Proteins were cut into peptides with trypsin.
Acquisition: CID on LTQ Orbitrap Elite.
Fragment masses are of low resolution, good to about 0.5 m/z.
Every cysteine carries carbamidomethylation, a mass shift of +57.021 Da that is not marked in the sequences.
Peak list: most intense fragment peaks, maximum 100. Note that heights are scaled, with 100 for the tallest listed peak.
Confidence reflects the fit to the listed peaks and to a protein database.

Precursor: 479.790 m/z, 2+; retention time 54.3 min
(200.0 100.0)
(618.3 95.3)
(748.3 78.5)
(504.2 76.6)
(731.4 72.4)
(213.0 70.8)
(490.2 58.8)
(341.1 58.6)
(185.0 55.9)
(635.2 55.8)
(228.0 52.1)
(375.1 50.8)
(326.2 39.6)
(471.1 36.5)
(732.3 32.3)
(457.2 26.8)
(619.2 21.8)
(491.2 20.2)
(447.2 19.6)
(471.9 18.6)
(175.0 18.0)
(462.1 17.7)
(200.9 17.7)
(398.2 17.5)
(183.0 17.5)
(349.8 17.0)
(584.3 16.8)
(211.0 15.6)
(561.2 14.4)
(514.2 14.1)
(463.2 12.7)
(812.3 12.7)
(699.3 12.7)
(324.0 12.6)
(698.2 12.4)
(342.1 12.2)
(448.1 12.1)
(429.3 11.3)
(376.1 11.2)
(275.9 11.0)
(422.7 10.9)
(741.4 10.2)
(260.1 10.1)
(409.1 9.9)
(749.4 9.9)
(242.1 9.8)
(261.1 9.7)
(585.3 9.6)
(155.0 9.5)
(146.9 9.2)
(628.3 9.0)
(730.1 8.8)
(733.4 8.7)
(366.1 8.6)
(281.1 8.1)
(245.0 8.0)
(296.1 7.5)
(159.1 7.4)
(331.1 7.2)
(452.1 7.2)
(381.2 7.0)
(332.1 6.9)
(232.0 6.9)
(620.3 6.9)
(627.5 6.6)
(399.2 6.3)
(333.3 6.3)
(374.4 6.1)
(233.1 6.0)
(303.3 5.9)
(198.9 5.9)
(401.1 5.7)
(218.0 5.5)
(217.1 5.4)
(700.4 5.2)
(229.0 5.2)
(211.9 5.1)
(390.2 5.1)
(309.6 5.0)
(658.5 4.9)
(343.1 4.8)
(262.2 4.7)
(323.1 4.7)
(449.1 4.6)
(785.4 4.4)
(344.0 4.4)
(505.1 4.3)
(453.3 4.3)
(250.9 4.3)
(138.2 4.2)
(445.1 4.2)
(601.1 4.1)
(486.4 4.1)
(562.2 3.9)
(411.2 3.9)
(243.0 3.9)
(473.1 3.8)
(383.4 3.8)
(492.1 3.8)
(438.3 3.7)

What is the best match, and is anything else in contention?
NLLKDVTR (near certain)

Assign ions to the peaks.
a2 200.0, y5 618.3, y6 731.4, y4 490.2, b3 341.1, b2 228.0, y3 375.1, y6 M+1 732.3, y5 M+1 619.2, y4 M+1 491.2, y1 175.0, b5 584.3, b2-NH3 211.0, b3-NH3 324.0, y3 M+1 376.1, y7^2+ 422.7, y6^2+ 366.1, b4-NH3 452.1, y5^2+ 309.6, b3-H2O 323.1

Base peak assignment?
Identity of m/z 200.0: a2 - the first 2 residues (NL), charge 1+, minus CO.